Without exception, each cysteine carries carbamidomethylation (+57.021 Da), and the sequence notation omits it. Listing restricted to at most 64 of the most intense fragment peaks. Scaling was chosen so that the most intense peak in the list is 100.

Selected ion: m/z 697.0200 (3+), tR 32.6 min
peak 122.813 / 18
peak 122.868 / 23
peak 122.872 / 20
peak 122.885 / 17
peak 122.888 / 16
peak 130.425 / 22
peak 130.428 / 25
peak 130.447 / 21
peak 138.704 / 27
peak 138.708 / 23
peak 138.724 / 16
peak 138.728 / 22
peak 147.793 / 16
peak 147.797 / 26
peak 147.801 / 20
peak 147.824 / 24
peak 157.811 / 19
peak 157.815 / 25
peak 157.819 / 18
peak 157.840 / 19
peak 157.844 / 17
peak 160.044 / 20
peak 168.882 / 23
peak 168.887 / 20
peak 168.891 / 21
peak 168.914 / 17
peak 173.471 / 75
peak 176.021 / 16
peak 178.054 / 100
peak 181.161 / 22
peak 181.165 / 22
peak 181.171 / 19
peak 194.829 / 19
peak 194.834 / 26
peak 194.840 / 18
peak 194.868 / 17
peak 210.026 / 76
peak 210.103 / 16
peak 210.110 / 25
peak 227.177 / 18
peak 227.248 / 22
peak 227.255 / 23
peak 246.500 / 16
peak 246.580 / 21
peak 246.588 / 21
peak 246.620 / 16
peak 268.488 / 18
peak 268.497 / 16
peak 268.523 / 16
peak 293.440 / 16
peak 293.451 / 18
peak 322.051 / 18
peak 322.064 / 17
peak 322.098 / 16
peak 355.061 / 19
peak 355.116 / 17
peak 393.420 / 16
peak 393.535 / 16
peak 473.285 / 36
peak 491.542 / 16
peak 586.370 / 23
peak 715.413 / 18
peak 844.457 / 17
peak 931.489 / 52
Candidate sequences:
* AIENYLEDPLSEEILQGR [0.90]
Mods: none | Monoisotopic mass: 2088.0375 Da | Protein match: Chaperone protein ClpB (clpC, Q1Q1E8) | Neutral mass: 2088.038 Da | Order not shown by the fragments: A1-L10, L15-R18
Fragment assignments: [(473.285, "y4"), (586.370, "y5"), (715.413, "y6"), (844.457, "y7"), (931.489, "y8")]

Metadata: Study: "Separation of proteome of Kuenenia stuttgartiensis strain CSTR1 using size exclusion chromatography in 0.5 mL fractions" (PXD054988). Taxonomy: Candidatus Kuenenia stuttgartensis. The protease here was trypsin. The instrument in this experiment was Orbitrap Fusion; ions were fragmented by HCD.